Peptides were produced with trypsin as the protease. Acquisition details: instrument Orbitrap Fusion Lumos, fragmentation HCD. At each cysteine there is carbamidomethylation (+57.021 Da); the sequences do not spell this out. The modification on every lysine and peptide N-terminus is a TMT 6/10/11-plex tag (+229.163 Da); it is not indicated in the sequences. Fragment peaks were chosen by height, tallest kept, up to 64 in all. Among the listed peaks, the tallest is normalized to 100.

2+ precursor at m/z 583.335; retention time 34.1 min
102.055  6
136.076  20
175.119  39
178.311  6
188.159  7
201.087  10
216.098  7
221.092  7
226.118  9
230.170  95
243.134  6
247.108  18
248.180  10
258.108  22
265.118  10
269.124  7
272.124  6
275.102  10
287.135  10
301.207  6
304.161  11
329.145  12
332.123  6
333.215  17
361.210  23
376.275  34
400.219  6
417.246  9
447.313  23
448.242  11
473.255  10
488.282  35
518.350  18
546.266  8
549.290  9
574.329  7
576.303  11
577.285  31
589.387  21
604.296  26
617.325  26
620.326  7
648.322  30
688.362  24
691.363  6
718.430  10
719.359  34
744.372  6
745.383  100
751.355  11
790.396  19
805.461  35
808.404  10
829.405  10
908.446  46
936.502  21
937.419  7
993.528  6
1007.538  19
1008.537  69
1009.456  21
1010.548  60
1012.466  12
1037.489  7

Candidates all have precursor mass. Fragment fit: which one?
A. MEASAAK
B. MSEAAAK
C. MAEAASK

Answer: B
Match counts for b and y ions: 8 for A, 12 for B and 4 for C.

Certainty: almost certain, 99%
Fragment matches: 230.170: tag ion, 805.461: y6, 719.359: b5, 376.275: y1, 577.285: b3, 648.322: b4, 447.313: y2, 361.210: b1, 589.387: y4, 790.396: b6, 518.350: y3, 333.215: a1, 448.242: b2, 718.430: y5, 549.290: a3, 574.329: p-H2O^2, 620.326: a4, 102.055: imm. E, 691.363: a5, 272.124: int. EAA